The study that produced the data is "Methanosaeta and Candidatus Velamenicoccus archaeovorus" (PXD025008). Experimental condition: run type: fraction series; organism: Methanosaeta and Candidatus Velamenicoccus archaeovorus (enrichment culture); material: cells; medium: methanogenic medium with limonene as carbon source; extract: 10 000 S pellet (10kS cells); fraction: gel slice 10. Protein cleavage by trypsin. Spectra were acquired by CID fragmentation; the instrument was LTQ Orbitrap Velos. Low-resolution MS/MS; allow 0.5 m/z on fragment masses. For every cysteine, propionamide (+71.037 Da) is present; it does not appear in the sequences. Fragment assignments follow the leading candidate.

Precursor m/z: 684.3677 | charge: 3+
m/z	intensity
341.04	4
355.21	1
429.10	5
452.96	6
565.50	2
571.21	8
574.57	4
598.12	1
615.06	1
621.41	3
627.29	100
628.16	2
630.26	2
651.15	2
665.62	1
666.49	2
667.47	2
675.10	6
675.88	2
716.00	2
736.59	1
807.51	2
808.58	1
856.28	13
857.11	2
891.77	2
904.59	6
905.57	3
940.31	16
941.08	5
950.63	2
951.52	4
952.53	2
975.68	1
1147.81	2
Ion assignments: y5 = 621.41 | y8 = 904.59 | y16++ = 856.28 | y16+++ = 571.21 | y18++ = 940.31 | y18+++ = 627.29 | b12 = 1147.81 | b12++ = 574.57 | a7 = 667.47 | y8 M+1 = 905.57
Peptide: TAPAPQEKPVGAPAN(deam)TVVFR
ID confidence: 90%
Modifications: deamidation on N15
Formula: C92H147N25O28
Calculated mass: 2050.0847 Da
Precursor mass error: -1.7 ppm
Explained intensity: 72%
Bond coverage: 4 of 19
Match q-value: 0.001
Neutral mass: 2050.081 Da